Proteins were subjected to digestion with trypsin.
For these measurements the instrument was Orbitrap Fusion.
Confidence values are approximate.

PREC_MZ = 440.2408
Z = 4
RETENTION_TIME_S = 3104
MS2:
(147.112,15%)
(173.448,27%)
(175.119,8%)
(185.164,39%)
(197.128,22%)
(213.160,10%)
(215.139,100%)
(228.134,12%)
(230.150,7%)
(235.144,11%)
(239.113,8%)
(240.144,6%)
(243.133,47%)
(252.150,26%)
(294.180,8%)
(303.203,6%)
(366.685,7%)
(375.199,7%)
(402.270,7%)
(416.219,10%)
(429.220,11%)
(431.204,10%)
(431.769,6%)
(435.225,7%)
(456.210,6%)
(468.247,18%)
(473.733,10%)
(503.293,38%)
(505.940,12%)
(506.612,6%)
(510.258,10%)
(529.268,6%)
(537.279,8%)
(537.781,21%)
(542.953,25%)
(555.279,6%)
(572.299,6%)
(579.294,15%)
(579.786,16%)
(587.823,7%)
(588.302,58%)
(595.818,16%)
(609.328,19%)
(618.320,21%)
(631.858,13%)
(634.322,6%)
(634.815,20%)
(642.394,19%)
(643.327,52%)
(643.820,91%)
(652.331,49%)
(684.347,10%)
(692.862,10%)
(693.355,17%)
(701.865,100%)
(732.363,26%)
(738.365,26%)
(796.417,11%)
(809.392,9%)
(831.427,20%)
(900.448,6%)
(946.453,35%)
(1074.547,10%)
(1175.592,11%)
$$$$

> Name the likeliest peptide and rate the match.
IEIVQTKDVNDAREK
Est. probability: 0.99

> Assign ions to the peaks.
147.112 y_1, 185.164 int(IV-CO), 213.160 int(IV), 215.139 a_2, 228.134 int(VQ), 230.150 int(TK), 243.133 b_2, 252.150 y_4²⁺, 366.685 y_6²⁺, 416.219 y_7²⁺, 435.225 y_11³⁺, 468.247 y_12³⁺, 473.733 y_8²⁺, 503.293 y_4, 505.940 y_13³⁺, 529.268 y_9-NH3²⁺, 537.781 y_9²⁺, 579.294 y_10-H2O²⁺, 579.786 y_10-NH3²⁺, 588.302 y_10²⁺, 618.320 y_5, 643.327 y_11-H2O²⁺, 643.820 y_11-NH3²⁺, 652.331 y_11²⁺, 692.862 y_12-H2O²⁺, 693.355 y_12-NH3²⁺, 701.865 y_12²⁺, 732.363 y_6, 831.427 y_7, 946.453 y_8, 1074.547 y_9, 1175.592 y_10

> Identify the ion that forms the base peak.
m/z 215.139 = a_2; the first 2 residues (IE), charge 1+, minus CO.

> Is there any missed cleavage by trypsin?
Yes; the enzyme missed 2, after K7 and R13.

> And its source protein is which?
ABC transporter substrate-binding protein (WMQ36_00060, A0ABV1CZ05, Enterocloster hominis), residues 94 to 108.

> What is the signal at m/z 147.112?
It is y_1 at m/z 147.112: the last residue (K), charge 1+.